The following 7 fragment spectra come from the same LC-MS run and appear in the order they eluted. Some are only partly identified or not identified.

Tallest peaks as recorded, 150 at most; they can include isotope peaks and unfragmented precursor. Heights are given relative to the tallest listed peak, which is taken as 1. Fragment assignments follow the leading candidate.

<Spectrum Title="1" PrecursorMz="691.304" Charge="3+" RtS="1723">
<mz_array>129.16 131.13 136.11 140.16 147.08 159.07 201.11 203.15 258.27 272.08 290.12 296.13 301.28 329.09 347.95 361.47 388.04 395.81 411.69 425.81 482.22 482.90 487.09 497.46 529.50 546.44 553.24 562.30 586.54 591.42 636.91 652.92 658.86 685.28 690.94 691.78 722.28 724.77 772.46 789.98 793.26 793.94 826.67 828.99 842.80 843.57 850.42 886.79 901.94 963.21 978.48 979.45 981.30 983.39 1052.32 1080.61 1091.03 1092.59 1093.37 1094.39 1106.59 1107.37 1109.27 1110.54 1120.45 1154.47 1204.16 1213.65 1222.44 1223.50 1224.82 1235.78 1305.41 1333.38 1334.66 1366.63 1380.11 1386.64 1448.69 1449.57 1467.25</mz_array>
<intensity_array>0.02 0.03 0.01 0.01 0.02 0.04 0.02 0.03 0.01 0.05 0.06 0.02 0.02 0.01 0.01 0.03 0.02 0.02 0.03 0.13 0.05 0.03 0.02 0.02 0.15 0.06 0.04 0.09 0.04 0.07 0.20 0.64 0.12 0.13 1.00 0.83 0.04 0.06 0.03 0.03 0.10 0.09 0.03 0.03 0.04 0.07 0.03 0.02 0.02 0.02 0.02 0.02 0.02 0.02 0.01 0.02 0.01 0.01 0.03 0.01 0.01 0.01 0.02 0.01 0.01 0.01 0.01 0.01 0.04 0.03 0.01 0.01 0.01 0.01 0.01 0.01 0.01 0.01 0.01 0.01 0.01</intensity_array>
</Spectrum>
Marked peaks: 388.04 -> y3 +SS(ph)D, 487.09 -> y4 +V, 981.30 -> y8, 1109.27 -> y9 +Q, 1222.44 -> y10 +L, 722.28 -> b5, 850.42 -> b6 +Q, 425.81 -> b6 2+, 1334.66 -> b10, 1448.69 -> b11 +N, 724.77 -> b11 2+, 793.26 -> b12 2+ +H, 529.50 -> b12 3+, 562.30 -> b13 3+ +V, 591.42 -> b14 3+ +S, 203.15 -> y2-H3PO4, 290.12 -> y3-H3PO4, 685.28 -> parent-H2O 3+, 159.07 -> imm(W), 1223.50 -> y10 M+1, 1449.57 -> b11 M+1
Proposed sequence: IERWHQLQNENHVSS(ph)D, favoured, 80% / IERWHQLQNENHVS(ph)SD, outside chance, 15%

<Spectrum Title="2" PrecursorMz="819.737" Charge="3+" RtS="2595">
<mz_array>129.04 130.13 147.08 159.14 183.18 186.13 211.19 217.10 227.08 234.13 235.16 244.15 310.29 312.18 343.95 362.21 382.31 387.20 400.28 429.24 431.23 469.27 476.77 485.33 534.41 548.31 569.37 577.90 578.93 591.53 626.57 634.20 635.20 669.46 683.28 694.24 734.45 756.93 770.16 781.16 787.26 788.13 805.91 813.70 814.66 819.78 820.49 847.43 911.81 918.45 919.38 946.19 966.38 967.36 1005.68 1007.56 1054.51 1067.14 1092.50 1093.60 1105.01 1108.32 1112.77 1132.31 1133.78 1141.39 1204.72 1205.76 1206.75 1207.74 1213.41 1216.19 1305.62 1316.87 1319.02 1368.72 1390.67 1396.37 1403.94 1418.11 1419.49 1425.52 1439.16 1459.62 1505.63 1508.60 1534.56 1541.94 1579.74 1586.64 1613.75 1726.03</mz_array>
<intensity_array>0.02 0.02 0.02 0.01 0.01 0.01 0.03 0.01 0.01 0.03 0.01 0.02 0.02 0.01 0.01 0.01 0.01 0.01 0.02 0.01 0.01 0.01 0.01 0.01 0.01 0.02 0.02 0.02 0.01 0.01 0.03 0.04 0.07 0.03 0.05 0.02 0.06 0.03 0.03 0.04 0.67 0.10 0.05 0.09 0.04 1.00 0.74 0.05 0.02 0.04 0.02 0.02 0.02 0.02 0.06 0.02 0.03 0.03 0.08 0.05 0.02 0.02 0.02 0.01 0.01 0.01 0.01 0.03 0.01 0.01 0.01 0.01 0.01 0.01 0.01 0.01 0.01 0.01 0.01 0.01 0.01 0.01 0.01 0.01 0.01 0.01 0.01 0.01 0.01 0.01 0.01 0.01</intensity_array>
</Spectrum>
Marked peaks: 147.08 -> y1 +K, 234.13 -> y2 +S, 548.31 -> y5 +SVQ, 635.20 -> y6 +S, 734.45 -> y7 +V, 847.43 -> y8 +I, 918.45 -> y9 +A, 1005.68 -> y10 +S, 1092.50 -> y11 +S, 1205.76 -> y12 +I, 946.19 -> y18 2+, 244.15 -> b2 +SR, 400.28 -> b4 +GV, 534.41 -> b9 2+, 683.28 -> b12 2+ +GQI, 805.91 -> b15 2+ +SSA, 911.81 -> b17 2+ +IV, 1112.77 -> b21 2+, 129.04 -> y1-H2O, 577.90 -> b11-H3PO4 2+, 634.20 -> b12-H3PO4 2+, 756.93 -> b15-H3PO4 2+, 787.26 -> parent-H3PO4 3+, 919.38 -> y9 M+1, 1093.60 -> y11 M+1, 1206.75 -> y12 M+1
Proposed sequence: SRGVS(ph)QEKDGQISSAIVSSVQSK, probable, 95%

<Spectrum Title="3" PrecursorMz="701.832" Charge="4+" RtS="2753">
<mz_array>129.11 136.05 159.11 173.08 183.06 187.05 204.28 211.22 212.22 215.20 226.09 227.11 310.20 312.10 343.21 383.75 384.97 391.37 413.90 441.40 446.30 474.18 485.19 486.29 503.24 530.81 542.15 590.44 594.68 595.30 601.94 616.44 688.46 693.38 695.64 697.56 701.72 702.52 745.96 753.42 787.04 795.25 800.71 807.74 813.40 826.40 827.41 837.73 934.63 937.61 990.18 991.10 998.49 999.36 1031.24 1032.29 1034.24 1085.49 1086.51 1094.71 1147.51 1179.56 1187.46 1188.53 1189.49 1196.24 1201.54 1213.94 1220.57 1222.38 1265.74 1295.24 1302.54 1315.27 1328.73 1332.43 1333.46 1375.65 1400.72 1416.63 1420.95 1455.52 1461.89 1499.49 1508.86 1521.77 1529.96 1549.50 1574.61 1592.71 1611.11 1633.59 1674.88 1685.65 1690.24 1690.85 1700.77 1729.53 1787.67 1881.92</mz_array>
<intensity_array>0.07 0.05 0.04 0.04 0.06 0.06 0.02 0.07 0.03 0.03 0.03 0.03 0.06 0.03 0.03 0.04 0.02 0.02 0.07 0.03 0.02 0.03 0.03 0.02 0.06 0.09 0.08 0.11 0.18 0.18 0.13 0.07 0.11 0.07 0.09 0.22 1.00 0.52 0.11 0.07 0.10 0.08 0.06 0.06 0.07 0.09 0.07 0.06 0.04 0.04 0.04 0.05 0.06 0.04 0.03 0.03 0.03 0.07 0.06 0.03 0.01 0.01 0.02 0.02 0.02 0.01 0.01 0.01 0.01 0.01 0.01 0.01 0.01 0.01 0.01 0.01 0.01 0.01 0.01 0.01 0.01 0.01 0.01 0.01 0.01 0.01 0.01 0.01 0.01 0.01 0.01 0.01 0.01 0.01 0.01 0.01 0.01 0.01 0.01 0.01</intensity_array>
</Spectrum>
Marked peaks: 204.28 -> y2 +GK, 446.30 -> y4 +LE, 503.24 -> y5 +G, 616.44 -> y6 +L, 826.40 -> y8 +PL, 413.90 -> y8 2+, 998.49 -> y10 +GD, 1085.49 -> y11 +S, 1302.54 -> y25 2+, 383.75 -> b8 2+, 441.40 -> b9 2+ +D, 542.15 -> b11 2+ +SD, 1375.65 -> b13 +YE, 688.46 -> b13 2+, 745.96 -> b14 2+ +N(deam), 990.18 -> b19 2+, 787.04 -> b23 3+, 129.11 -> y1-H2O, 187.05 -> y2-NH3, 183.06 -> b2-H2O, 173.08 -> a2, 697.56 -> parent-H2O 4+, 136.05 -> imm(Y), 999.36 -> y10 M+1, 1086.51 -> y11 M+1
Proposed sequence: LSRHGSGADSDYEN(deam)TQSGDPLLGLEGK, probable, 85% / LSRHGSGADSDYENTQSGDPLLGLEGK via the M+1 peak, outside chance, 10%

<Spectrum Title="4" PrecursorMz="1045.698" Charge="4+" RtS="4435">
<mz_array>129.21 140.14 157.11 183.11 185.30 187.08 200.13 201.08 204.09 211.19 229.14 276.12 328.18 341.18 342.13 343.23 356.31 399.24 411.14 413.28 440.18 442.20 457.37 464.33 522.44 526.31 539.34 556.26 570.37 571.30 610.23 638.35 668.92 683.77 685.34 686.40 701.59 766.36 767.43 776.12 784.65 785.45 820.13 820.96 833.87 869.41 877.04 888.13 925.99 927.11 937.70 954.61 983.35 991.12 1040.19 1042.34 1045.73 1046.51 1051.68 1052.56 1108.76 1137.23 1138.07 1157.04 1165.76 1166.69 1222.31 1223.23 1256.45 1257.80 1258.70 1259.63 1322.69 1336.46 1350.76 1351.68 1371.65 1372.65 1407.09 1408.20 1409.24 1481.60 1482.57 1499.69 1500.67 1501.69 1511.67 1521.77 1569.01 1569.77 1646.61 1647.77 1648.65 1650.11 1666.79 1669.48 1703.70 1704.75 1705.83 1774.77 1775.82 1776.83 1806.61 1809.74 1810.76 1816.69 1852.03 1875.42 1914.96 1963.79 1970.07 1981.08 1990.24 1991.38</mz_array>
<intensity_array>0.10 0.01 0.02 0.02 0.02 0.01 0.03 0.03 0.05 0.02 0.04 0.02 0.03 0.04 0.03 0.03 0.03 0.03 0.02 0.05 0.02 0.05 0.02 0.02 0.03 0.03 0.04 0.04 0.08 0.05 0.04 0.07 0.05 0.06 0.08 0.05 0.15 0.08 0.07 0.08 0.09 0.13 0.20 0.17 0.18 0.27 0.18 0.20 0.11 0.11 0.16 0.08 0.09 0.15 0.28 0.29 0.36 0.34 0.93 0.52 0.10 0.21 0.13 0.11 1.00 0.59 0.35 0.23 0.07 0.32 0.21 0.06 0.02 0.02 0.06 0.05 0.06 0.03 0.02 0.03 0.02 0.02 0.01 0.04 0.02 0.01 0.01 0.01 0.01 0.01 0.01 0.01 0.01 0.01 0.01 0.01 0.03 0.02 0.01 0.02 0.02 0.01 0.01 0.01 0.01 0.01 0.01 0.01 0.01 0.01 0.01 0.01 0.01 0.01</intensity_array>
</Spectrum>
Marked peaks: 204.09 -> y2 +GK, 341.18 -> y3 +H, 442.20 -> y4 +T, 570.37 -> y5 +Q, 685.34 -> y6 +D, 464.33 -> y8 2+ +IE, 1042.34 -> y9 +D, 1256.45 -> y11 +DV, 1371.65 -> y12 +D, 1499.69 -> y13 +Q, 1703.70 -> y15 +GF, 888.13 -> y16 2+ +A, 937.70 -> y17 2+ +V, 1051.68 -> y19 2+ +PM, 1108.76 -> y20 2+ +N, 1137.23 -> y21 2+ +G, 1165.76 -> y22 2+ +G, 1222.31 -> y23 2+ +L, 1257.80 -> y24 2+ +A, 1350.76 -> y26 2+ +GE, 1408.20 -> y27 2+ +D, 157.11 -> b2 +VG, 356.31 -> b4 +AK, 413.28 -> b5 +G, 638.35 -> b7 +PQ, 766.36 -> b8 +Q, 833.87 -> b16 2+, 869.41 -> b17 2+ +A, 925.99 -> b18 2+ +L, 954.61 -> b19 2+ +G, 983.35 -> b20 2+ +G, 1040.19 -> b21 2+ +N, 1481.60 -> y13-H2O, 784.65 -> b16-H3PO4 2+, 820.13 -> b17-H3PO4 2+, 877.04 -> b18-H3PO4 2+, 991.12 -> b21-H3PO4 2+, 200.13 -> a3, 129.21 -> a2 or y1-H2O, 1372.65 -> y12 M+1, 1482.57 -> y13-H2O M+1, 1500.67 -> y13 M+1, 1704.75 -> y15 M+1
Proposed sequence: VGAKGPQQDS(ph)DSDDGEALGGNPMVAGFQDDVDIEDQTHGK, uncertain, 50% / VGAKGPQQDSDS(ph)DDGEALGGNPMVAGFQDDVDIEDQTHGK, uncertain, 45%

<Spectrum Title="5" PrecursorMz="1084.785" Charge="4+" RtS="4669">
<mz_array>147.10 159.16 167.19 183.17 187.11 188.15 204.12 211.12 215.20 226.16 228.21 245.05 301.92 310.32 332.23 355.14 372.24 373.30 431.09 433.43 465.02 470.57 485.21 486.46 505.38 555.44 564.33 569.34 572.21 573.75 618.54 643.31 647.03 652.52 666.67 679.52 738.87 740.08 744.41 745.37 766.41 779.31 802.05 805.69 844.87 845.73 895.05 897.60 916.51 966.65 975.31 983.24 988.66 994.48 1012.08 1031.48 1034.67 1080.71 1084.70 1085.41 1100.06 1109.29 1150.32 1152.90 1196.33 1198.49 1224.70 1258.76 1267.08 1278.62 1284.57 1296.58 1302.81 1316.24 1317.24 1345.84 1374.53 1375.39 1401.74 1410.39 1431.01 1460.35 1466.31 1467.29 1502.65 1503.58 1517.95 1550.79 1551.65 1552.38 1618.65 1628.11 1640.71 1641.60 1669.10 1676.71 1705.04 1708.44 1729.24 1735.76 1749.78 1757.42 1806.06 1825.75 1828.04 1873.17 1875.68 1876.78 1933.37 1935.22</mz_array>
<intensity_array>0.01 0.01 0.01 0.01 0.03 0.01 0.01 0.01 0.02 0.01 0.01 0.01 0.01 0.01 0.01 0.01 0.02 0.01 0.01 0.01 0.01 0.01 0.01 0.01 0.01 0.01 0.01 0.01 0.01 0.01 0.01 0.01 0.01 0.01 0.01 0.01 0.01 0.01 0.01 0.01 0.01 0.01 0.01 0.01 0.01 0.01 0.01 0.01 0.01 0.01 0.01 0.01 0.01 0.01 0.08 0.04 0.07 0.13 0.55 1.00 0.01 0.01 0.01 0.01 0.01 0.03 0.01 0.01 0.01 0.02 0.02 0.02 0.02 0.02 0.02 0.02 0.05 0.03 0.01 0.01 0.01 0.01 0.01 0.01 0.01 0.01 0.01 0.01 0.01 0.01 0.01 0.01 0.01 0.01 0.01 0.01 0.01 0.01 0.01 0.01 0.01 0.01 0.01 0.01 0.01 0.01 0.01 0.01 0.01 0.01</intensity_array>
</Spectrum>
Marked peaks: 147.10 -> y1 +K, 372.24 -> y3 +PQ, 485.21 -> y4 +L, 572.21 -> y5 +S, 643.31 -> y6 +A, 744.41 -> y7 +T, 1302.81 -> y12, 895.05 -> y16 2+, 1109.29 -> y20 2+, 1267.08 -> y23 2+ +EGE, 1550.79 -> y29 2+, 1034.67 -> y29 3+, 1152.90 -> y32 3+ +LNQ, 1224.70 -> y34 3+ +SK, 1296.58 -> y36 3+ +DT, 1374.53 -> y38 3+ +SF, 215.20 -> b2 +TL, 564.33 -> b5 +SFD, 618.54 -> b11 2+, 738.87 -> b14 2+ +PGS, 1012.08 -> b28 3+, 355.14 -> y3-NH3, 1100.06 -> y20-H2O 2+, 373.30 -> y3 M+1, 745.37 -> y7 M+1
Proposed sequence: TLSFDTSKLNQPGSIVDEGEHSFGRQSDPFTNVTASLPQK via the M+1 peak, probable, 85%

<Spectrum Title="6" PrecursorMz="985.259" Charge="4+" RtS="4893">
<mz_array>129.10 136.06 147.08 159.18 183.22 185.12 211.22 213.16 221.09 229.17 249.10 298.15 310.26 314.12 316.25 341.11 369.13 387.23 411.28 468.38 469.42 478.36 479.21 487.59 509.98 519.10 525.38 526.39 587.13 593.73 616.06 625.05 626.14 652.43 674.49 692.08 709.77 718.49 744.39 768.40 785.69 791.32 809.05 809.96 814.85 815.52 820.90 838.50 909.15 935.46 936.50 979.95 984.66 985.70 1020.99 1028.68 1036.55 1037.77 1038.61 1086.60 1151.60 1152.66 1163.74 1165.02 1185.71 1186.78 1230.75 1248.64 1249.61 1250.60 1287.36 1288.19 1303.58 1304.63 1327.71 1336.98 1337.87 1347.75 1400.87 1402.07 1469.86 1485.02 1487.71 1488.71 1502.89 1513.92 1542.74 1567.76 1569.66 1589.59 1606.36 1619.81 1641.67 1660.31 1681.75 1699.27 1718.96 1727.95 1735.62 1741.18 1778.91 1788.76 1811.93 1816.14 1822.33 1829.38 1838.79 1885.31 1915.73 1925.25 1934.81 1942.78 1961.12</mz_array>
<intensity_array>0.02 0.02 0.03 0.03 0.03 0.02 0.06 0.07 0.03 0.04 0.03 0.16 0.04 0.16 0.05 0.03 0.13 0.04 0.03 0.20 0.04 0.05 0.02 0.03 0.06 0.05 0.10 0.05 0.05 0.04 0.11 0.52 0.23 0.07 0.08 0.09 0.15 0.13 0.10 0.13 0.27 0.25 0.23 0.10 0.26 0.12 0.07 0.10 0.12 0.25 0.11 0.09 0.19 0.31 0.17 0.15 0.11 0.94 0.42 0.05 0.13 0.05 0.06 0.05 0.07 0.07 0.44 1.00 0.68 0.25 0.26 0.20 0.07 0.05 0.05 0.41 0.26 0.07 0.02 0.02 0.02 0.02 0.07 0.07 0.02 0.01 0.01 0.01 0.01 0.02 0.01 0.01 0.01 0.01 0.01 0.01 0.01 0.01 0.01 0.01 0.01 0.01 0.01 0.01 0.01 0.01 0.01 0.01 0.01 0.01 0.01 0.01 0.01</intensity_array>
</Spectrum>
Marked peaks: 147.08 -> y1 +K, 525.38 -> y5, 838.50 -> y8 +PDT, 935.46 -> y9 +P, 1036.55 -> y10 +T, 1151.60 -> y11 +D, 1248.64 -> y12 +P, 625.05 -> y12 2+, 1347.75 -> y13 +V, 674.49 -> y13 2+, 211.22 -> b2 +IP, 1303.58 -> b12, 652.43 -> b12 2+, 1487.71 -> b14 +PS, 744.39 -> b14 2+, 1037.77 -> b20 2+, 129.10 -> y1-H2O, 411.28 -> y4-NH3, 1028.68 -> b20-H2O 2+, 183.22 -> a2, 314.12 -> y3-NH3 or y6 2+, 468.38 -> b4 or y9 2+, 936.50 -> y9 M+1, 1152.66 -> y11 M+1, 1249.61 -> y12 M+1, 1304.63 -> b12 M+1, 1488.71 -> b14 M+1
Proposed sequence: IPQEPRPSPEGDPSPPPPPTPM(ox)SALVPDTPPDTPPALK via the M+2 peak, probable, 85%

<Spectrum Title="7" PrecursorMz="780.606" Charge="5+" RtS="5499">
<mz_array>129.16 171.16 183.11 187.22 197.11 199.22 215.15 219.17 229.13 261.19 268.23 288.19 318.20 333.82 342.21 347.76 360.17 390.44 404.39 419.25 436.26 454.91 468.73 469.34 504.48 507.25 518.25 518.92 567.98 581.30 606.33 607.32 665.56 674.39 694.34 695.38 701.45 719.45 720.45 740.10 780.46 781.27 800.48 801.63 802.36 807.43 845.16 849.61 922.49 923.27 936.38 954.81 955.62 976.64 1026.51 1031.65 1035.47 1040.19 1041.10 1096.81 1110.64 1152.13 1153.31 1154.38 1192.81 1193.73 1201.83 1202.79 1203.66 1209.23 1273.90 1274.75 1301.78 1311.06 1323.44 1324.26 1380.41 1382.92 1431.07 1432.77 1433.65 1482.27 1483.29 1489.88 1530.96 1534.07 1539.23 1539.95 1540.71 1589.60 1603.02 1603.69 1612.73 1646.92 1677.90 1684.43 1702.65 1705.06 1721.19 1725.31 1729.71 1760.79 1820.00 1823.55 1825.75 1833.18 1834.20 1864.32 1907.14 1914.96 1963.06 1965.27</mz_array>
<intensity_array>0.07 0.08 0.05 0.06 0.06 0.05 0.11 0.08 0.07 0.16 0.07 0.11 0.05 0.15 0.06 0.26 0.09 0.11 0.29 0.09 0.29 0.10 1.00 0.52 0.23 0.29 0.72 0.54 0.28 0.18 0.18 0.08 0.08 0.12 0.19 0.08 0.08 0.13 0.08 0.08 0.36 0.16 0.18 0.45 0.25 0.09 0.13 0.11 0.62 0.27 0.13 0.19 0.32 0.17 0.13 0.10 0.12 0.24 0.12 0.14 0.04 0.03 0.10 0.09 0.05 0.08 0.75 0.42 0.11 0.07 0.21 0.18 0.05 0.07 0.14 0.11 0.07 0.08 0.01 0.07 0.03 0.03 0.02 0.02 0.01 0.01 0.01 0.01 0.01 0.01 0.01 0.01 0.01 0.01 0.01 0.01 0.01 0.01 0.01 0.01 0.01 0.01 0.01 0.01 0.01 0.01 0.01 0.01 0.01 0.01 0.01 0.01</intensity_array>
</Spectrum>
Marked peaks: 261.19 -> y2 +NK, 360.17 -> y3 +V, 701.45 -> y6 +ELV, 800.48 -> y7 +V, 1026.51 -> y9 +LI, 1040.19 -> y18 2+, 1096.81 -> y19 2+ +I, 1153.31 -> y20 2+ +L, 1201.83 -> y21 2+ +P, 801.63 -> y21 3+, 1311.06 -> y23 2+ +SM, 1382.92 -> y25 2+ +GS, 922.49 -> y25 3+, 955.62 -> y26 3+ +V, 1482.27 -> y27 2+ +V, 581.30 -> b5, 694.34 -> b6 +I, 347.76 -> b6 2+, 807.43 -> b7 +I, 404.39 -> b7 2+, 936.38 -> b8 +E, 468.73 -> b8 2+, 1035.47 -> b9 +V, 518.25 -> b9 2+, 567.98 -> b10 2+ +V, 1820.00 -> b17, 129.16 -> y1-H2O, 342.21 -> y3-H2O, 1192.81 -> y21-H2O 2+, 1301.78 -> y23-H2O 2+, 845.16 -> y22 3+ or b16-H2O 2+, 695.38 -> b6 M+1
Proposed sequence: DGRDHIIEVVGSSMPLIGDHQDEDKQLIVELVVNK via the M+1 peak, probable, 85%

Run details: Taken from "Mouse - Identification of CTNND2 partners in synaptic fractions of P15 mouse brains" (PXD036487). Sample source (organism): Mus musculus. The study seeks binding partners of the synaptic protein CTNND2 (delta-catenin) in developing synapses. Synaptic membrane fractions from postnatal day 15 mouse brains were immunoprecipitated with an anti-CTNND2 antibody or control rabbit IgG, and the bound proteins were identified by LC-MS/MS. Experimental condition: strain: Swiss; material: brain synaptic membrane fraction; time: postnatal day 15. Proteins were digested with trypsin. For these measurements the instrument was Orbitrap Fusion and fragmentation was done by HCD. The fragment scans are low resolution (about ±0.5 m/z).